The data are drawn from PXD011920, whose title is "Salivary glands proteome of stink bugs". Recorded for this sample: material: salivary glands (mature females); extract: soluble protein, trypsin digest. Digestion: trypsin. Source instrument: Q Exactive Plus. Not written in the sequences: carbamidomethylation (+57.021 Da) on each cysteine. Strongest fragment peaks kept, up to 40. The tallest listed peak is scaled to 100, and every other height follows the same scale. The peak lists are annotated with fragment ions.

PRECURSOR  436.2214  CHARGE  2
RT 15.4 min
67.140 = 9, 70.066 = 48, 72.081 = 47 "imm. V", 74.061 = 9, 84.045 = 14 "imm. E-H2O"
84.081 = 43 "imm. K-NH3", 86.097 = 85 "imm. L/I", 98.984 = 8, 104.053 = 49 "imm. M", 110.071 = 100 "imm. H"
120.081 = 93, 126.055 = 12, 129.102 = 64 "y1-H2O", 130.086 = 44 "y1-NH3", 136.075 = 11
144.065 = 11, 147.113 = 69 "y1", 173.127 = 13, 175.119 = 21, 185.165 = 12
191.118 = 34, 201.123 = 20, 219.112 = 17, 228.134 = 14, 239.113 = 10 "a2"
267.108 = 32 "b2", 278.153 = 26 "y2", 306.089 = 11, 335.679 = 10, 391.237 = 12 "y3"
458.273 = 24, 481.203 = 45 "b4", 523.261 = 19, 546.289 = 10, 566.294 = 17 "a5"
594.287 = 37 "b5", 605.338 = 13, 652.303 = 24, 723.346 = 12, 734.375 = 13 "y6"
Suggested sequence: HEVDIMK (confidence 99%)
Elemental formula: C37H62N10O12S; Calculated monoisotopic mass: 870.4269 Da; Backbone bonds with an ion: 5 of 6; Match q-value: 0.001; Neutral mass: 870.428 Da; Residues the ladder does not order: V3-D4